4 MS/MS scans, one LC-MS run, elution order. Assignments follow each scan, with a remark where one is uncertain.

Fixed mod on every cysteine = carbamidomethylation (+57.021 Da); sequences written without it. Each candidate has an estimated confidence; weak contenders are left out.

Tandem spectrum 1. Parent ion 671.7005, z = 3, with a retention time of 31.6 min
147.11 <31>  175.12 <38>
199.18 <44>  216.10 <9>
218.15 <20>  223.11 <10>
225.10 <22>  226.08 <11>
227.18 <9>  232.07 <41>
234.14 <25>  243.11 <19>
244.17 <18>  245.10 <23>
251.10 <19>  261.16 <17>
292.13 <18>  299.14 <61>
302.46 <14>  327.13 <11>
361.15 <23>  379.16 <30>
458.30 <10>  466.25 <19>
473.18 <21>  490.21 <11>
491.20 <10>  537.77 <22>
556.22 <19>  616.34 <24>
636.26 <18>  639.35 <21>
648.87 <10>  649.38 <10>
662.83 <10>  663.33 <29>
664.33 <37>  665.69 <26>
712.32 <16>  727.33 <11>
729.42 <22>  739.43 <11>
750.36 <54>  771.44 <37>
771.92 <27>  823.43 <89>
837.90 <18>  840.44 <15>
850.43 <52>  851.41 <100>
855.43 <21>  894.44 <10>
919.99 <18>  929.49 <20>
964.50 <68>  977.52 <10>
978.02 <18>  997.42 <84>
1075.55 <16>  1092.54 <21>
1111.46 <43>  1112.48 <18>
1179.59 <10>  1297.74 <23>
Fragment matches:
- 175.12: y1 +R
- 664.33: y6
- 850.43: y8 +SV
- 919.99: b19^2
- 466.25: y9-H2O^2
- 665.69: precursor-H2O^3
Leading candidate: RPRPASIAGTGVSVSSSVER
Match confidence: uncertain, 60%
Likely co-fragmented peptide: YSQLTSSNLDSK [z=2] - y1 147.11, y2 234.14, b2 251.10, b3 379.16, y6 663.33, y7 750.36, y8 851.41, y9 964.50, y11 1179.59

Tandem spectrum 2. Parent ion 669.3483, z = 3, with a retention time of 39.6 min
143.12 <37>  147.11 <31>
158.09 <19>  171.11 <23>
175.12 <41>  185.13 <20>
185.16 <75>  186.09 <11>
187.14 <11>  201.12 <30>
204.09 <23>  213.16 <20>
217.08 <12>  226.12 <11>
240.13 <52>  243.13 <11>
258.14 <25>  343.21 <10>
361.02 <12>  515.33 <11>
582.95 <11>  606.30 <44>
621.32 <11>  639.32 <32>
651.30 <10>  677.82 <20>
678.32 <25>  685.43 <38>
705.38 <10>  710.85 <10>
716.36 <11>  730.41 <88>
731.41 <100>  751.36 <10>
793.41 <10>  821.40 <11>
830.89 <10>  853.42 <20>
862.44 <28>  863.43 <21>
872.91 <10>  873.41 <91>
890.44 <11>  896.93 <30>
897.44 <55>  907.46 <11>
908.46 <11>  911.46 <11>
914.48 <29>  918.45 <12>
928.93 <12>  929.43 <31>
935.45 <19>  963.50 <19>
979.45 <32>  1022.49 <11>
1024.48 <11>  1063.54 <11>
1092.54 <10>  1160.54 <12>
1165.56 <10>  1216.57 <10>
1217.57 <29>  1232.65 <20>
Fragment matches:
- 147.11: y1 +K
- 685.43: y6
- 343.21: y6^2
- 914.48: y8 +ND
- 979.45: b8
- 1092.54: b9 +I
- 201.12: y2-NH3
Leading candidate: KVLEECYGINDPEKIAK
Match confidence: uncertain, 40%

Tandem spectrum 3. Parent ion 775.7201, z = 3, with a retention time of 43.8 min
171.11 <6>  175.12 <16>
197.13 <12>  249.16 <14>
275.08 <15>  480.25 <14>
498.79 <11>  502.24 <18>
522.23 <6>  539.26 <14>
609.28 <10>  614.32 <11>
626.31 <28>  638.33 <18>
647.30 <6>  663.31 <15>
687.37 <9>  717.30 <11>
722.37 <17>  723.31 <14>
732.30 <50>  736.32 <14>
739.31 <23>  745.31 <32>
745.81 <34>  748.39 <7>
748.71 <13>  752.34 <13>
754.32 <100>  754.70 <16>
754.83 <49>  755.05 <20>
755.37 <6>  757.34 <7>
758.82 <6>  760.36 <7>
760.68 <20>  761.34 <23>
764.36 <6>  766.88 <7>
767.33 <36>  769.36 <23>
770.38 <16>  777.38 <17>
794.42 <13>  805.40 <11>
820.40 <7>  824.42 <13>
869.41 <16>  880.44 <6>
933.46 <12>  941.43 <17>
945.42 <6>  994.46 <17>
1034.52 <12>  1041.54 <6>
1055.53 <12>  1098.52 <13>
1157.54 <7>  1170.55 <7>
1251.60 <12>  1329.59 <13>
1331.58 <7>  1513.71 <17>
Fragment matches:
- 480.25: y4
- 609.28: y5 +E
- 722.37: y6 +L
- 869.41: y7 +M[Oxidation]
- 1098.52: y9 +TQ
- 1329.59: y11 +CA
- 275.08: b2 +CN
- 502.24: b4 +KV
- 687.37: b6 +GK
- 498.79: b9^2 +PVI
- 614.32: b11^2 +CA
- 1034.52: y9-CH4SO
Leading candidate: CNKVGKPVICATQM[Oxidation]LESM[Oxidation]VK
Match confidence: probable, 90%

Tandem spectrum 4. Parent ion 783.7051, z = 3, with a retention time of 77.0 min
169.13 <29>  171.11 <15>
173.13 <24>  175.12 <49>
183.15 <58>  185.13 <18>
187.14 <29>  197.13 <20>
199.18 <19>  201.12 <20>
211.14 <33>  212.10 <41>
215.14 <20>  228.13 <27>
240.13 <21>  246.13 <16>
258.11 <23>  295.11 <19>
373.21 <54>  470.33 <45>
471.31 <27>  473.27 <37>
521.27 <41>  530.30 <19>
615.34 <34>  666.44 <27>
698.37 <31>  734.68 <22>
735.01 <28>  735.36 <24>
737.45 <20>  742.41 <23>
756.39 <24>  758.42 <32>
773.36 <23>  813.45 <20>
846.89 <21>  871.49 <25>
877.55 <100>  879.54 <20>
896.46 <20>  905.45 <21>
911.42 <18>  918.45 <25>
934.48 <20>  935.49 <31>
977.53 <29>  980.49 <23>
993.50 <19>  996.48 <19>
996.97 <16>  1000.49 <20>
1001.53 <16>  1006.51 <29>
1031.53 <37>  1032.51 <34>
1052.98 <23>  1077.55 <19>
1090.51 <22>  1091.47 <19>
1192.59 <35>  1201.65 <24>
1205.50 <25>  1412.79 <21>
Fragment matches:
- 175.12: y1 +R
- 530.30: y4 +LQN
- 758.42: y6 +DI
- 871.49: y7 +L
- 1031.53: y8 +C
- 1201.65: y10 +GI
- 295.11: b2 +M[Oxidation]F
- 1091.47: b9
- 1205.50: b11 +GG
Leading candidate: M[Oxidation]FHPNVYADGGICLDILQNR
Match confidence: favoured, 80%

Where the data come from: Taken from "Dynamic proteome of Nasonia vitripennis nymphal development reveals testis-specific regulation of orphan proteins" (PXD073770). Species of origin: Nasonia vitripennis. Digestion was done with trypsin. The mass spectrometer was Q Exactive HF.